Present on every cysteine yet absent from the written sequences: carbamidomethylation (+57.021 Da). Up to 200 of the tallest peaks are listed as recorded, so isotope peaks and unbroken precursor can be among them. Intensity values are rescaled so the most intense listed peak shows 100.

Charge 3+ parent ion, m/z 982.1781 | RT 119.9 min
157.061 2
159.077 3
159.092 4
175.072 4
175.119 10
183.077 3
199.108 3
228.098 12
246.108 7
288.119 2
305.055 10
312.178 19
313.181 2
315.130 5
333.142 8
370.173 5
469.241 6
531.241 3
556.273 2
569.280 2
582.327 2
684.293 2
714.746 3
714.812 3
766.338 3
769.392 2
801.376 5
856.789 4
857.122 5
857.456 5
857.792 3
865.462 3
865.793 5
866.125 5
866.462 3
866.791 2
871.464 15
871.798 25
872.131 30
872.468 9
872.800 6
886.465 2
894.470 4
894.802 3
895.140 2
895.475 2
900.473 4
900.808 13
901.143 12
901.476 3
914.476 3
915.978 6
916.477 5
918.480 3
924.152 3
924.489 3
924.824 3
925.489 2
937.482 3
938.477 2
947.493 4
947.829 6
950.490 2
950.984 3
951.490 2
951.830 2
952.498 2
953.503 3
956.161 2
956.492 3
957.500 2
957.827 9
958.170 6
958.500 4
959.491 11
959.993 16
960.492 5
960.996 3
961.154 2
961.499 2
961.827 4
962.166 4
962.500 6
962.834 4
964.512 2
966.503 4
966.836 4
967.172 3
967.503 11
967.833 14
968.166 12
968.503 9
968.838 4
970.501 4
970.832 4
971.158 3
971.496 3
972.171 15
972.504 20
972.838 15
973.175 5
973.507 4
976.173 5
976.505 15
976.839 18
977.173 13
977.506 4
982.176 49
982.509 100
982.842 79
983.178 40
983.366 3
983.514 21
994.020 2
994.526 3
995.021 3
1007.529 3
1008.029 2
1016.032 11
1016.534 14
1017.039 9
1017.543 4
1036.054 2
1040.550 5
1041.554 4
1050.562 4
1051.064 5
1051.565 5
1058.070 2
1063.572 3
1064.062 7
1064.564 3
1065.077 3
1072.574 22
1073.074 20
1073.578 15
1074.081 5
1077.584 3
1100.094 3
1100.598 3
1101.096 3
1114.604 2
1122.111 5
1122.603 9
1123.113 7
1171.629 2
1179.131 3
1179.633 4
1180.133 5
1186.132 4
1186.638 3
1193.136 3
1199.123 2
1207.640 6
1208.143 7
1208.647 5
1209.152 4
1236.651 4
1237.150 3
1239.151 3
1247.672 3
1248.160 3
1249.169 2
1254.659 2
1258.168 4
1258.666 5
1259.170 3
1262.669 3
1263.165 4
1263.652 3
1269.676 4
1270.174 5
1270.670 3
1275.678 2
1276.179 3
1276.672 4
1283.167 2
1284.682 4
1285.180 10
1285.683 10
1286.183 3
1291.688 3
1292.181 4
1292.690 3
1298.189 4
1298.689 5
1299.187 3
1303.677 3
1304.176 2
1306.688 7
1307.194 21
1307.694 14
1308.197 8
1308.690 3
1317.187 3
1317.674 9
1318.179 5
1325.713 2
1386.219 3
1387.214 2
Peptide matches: none found

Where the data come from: This one is from Mus musculus. Conditions of this sample: material: cerebrospinal fluid. Digest: trypsin. Fragment spectra were generated by HCD and measured on Q Exactive HF.